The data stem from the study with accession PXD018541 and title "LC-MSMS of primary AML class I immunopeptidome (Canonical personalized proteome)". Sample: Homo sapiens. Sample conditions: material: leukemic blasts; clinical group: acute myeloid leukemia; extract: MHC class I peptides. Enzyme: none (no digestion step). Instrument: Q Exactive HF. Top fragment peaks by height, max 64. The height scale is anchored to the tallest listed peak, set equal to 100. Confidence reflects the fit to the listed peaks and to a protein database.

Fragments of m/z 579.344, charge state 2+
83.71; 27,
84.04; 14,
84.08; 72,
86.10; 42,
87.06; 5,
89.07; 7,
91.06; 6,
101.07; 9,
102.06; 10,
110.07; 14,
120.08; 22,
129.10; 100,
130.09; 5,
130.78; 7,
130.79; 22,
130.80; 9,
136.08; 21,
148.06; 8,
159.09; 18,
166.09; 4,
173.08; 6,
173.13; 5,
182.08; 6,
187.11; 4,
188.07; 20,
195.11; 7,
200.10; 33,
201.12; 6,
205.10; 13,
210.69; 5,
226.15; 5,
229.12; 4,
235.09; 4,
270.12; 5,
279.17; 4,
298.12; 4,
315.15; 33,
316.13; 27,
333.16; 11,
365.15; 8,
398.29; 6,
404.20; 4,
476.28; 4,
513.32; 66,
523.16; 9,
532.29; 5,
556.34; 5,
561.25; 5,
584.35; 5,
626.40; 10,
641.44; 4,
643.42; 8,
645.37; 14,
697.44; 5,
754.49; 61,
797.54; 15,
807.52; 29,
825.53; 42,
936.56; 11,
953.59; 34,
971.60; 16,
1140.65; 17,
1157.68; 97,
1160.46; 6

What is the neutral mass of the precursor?
1156.673 Da, calculated as (m/z − 1.00728) × 2.

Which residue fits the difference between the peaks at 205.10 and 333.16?
The spacing of 128.06 matches glutamine (Q), whose residue mass is 128.06.

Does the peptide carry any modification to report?
No reportable modification.

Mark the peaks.
p+ = 1157.68; imm. K-NH3 = 84.08; b4+ = 513.32; b6+ = 754.49; b7+ = 825.53; imm. L/I = 86.10; b8+ = 953.59; y2-H2O+ = 315.15; b7-H2O+ = 807.52; y2-NH3+ = 316.13; imm. W = 159.09; a7+ = 797.54; imm. Q-NH3 = 84.04; y5+ = 645.37; y1+ = 205.10; y2+ = 333.16; b8-NH3+ = 936.56; b5+ = 626.40; imm. Q = 101.07; b3+ = 398.29; y4+ = 532.29; y3+ = 404.20

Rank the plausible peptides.
RLKDIKAQW
Confidence: very strong

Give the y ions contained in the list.
y1, y2, y3, y4 and y5.